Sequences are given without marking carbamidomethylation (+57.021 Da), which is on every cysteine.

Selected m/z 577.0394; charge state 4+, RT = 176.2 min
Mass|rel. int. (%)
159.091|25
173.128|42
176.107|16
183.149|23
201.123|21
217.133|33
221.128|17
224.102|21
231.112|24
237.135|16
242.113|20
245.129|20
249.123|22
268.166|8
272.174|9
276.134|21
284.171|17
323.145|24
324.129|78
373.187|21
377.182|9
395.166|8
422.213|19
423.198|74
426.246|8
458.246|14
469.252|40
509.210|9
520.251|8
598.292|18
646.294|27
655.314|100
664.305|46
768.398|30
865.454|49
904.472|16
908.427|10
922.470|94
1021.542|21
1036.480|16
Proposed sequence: GQ[Deamidated]HVPGSPFQFTVGPLGEGGAHK
How sure: 0.99
Mods: deamidation on Q2 | Elemental formula: C104H153N29O31 | Theoretical neutral mass: 2304.1287 Da | Mass error: -0.1 ppm | Bonds covered: 14 of 22 | Neutral mass: 2304.128 Da | Residues whose order the peaks leave open: G1-H3, G6-S7, P8-F9, F11-T12, G19-A21, H22-K23
Annotated peaks: 284.171 [y_2 +HK], 469.252 [y_5 +GGA], 598.292 [y_6 +E], 655.314 [y_7 +G], 768.398 [y_8 +L], 865.454 [y_9 +P], 922.470 [y_10 +G], 1021.542 [y_11 +V], 324.129 [b_3 +GQ[Deamidated]H], 423.198 [b_4 +V], 520.251 [b_5 +P], 664.305 [b_7 +GS], 908.427 [b_9 +PF], 1036.480 [b_10 +Q], 904.472 [y_10-H2O], 646.294 [b_7-H2O], 173.128 [internal TV-CO], 201.123 [internal TV], 217.133 [internal PF-CO], 221.128 [internal FT-CO], 224.102 [internal PGS-H2O], 231.112 [internal FT-H2O], 237.135 [internal HV], 242.113 [internal PGS], 245.129 [internal PF], 249.123 [internal FT], 268.166 [internal GPL], 276.134 [internal FQ], 323.145 [internal GGAH], 373.187 [internal PFQ], 377.182 [internal QFT]

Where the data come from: This sample is of Homo sapiens origin. Sample conditions: method: SILAC spike-in standard, Q Exactive LC-MS/MS. The peptides come from proteins digested with trypsin. Fragmentation mode: HCD.